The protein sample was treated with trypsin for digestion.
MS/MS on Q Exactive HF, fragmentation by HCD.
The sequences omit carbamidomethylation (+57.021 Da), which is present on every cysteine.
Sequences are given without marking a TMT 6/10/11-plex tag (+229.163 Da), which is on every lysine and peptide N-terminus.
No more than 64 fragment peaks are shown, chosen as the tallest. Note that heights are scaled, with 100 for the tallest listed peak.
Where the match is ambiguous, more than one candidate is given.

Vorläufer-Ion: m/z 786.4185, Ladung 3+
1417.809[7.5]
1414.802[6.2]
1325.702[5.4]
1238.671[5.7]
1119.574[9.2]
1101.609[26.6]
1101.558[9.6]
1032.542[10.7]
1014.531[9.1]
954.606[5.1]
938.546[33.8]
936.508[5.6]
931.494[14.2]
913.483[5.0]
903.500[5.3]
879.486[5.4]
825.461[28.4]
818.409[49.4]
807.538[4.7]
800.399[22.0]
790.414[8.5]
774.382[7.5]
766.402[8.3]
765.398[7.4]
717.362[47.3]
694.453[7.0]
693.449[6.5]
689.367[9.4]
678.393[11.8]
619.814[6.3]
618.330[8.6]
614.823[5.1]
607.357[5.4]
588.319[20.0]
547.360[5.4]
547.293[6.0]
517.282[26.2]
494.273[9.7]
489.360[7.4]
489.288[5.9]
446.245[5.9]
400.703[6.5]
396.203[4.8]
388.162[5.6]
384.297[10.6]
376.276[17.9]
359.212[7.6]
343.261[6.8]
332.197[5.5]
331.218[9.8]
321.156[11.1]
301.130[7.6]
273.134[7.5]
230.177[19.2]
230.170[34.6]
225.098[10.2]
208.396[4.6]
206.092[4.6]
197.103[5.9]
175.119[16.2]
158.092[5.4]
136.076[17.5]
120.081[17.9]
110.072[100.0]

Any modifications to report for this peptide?
The answer is no.

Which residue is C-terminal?
Arginine, R.

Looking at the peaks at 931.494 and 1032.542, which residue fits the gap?
The spacing comes out at 101.048. That corresponds to threonine (T), residue mass 101.048.

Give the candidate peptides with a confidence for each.
TGEAETITSHYLFALGVYR
Confidence: 99%
Runners-up: none found

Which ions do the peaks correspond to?
- 175.12: y1
- 494.27: y4
- 607.36: y5
- 678.39: y6
- 825.46: y7
- 938.55: y8
- 1101.61: y9
- 1238.67: y10
- 1325.70: y11
- 331.22: b1
- 517.28: b3
- 588.32: b4
- 717.36: b5
- 818.41: b6
- 931.49: b7
- 1032.54: b8
- 1119.57: b9
- 158.09: y1-NH3
- 321.16: y2-NH3
- 800.40: b6-H2O
- 913.48: b7-H2O
- 1014.53: b8-H2O
- 1101.56: b9-H2O
- 619.81: b10-H2O++
- 489.29: a3
- 689.37: a5
- 790.41: a6
- 903.50: a7
- 197.10: internal-SH-CO
- 225.10: internal-SH
- 273.13: internal-HY-CO
- 301.13: internal-HY
- 332.20: internal-LFA
- 388.16: internal-SHY
- 110.07: imm(H)
- 120.08: imm(F)
- 136.08: imm(Y)
- 230.17: whole tag
Probably mixed in: ESTAFLGFLK (2+), giving y1 376.28, b2 446.25, y2 489.36, b3 547.29, b4 618.33, y4 693.45, b5 765.40